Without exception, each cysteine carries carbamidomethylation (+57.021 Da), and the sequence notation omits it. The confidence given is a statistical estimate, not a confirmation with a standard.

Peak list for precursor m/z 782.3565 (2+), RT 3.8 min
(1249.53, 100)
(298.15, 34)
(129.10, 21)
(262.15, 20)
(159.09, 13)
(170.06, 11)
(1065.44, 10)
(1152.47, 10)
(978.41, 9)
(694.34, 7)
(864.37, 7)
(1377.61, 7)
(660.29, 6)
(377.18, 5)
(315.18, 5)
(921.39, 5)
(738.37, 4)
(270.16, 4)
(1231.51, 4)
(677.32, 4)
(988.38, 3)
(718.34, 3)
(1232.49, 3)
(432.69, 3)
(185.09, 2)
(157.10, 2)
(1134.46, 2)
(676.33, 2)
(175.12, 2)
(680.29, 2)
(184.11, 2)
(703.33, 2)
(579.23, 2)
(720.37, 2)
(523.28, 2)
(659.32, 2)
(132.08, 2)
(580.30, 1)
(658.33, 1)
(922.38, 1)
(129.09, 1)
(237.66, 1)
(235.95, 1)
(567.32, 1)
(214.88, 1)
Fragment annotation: 175.12 y1 +R, 262.15 y2 +S, 377.18 y3 +D, 579.23 y5 +SD, 680.29 y6 +T, 864.37 y8 +PS, 432.69 y8(2+), 921.39 y9 +G, 978.41 y10 +G, 1065.44 y11 +S, 1152.47 y12 +S, 1249.53 y13 +P, 1377.61 y14 +K, 315.18 b2 +WK, 1134.46 y12-18, 1231.51 y13-18, 1232.49 y13-17, 298.15 b2-17, 157.10 int. PS-28, 185.09 int. PS, 159.09 immonium W
Match: WKPSSGGPSTSDDSR [confident]
Modifications: none
Elemental formula: C64H98N20O26
Error: +1.5 ppm
Explained intensity: 74%
Cleavages seen: 12 of 14
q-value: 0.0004
Neutral mass: 1562.698 Da
Residues the ladder does not order: P8-S9, S11-D12

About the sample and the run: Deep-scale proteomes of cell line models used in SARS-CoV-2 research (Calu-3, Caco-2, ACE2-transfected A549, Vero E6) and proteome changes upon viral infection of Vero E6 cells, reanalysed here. The peptides result from digestion with trypsin. Instrument used: Orbitrap Fusion Lumos.